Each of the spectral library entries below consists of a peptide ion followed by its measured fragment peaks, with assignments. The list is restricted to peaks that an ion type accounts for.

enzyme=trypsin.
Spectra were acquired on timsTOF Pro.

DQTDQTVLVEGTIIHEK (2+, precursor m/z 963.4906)
345.137 14 b3
460.160 15 b4
526.298 31 y4
588.217 30 b5
671.262 48 b6-H2O
689.274 54 b6
770.328 48 b7-H2O
788.336 35 b7
797.448 30 y7
841.947 16 y15^2
901.427 38 b8
926.489 87 y8
982.484 16 b9-H2O
1025.554 90 y9
1138.640 97 y10
1237.710 17 y11
1338.774 14 y12
1466.818 32 y13
1682.889 51 y15
1810.952 28 y16
1925.976 1000 p
Estimated probability: 0.99

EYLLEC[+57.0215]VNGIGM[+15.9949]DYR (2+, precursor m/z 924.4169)
293.111 314 b2
388.186 193 b3-H2O
406.195 1000 b3
501.267 179 b4-H2O
600.247 312 y4
630.310 242 b5-H2O
648.321 391 b5
657.268 919 y5
706.352 176 y6-CH4SO
808.352 155 b6
827.371 572 y7
907.421 366 b7
941.413 400 y8
1442.634 360 y12
Estimated probability: 0.99

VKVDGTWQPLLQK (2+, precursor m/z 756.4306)
442.264 23 b4
562.811 22 b10^2
582.323 23 b6-H2O
598.390 216 y5
600.333 48 b6
768.394 24 b7-H2O
786.407 27 b7
896.463 22 b8-H2O
912.525 67 y7
914.467 89 b8
1070.594 78 y9
1124.609 34 b10
1185.616 21 y10
1237.674 39 b11
1284.689 85 y11
1412.785 162 y12
1511.852 1000 p
Estimated probability: 0.99